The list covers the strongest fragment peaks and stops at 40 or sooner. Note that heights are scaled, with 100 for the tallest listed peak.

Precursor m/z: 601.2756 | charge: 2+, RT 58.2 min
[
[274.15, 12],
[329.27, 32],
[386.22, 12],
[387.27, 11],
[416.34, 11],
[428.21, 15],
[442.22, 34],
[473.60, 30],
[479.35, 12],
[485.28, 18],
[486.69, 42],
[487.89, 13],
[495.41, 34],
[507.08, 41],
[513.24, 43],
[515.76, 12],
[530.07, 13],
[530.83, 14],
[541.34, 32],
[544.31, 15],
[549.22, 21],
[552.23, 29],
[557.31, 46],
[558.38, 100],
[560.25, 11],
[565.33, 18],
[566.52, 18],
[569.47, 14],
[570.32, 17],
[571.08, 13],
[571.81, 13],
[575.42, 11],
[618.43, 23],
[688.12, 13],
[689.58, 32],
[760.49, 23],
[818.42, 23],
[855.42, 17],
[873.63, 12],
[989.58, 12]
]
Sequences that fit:
- (+42.01)-AGAEAAADSSGPR | 0.99
Theoretical neutral mass: 1200.5371 Da
Matched intensity: 27%
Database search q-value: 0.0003
Order taken from the database: A1-A5, D8-S9, G11-R13
Marked peaks: y3 at 329.27; y4 at 416.34; b5 at 442.22; y5-H2O or a6 at 485.28; b6 at 513.24; y6 at 618.43; y7 at 689.58; y8 at 760.49; b10-H2O at 855.42; b10 at 873.63

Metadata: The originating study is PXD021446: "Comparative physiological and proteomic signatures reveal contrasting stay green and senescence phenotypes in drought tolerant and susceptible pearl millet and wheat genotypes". The study covers Triticum aestivum and [Pennisetum] glaucum subsp. monodii. Comparative physiological and proteomic study of drought stress responses in drought-tolerant and susceptible genotypes of pearl millet (843-22B, ICTP8203) and wheat (White Fife, TRI 5630). Roots, leaves and seeds were collected from well-watered control and drought-stressed plants with four biological replicates per condition to define stay-green and senescence proteome signatures. Sample details: extract: total protein, SDS-PAGE pre-fractionated, in-gel tryptic digest. Proteolysis: trypsin. Which instrument and fragmentation? LTQ Orbitrap Elite and CID. Low-resolution MS/MS; allow 0.5 m/z on fragment masses.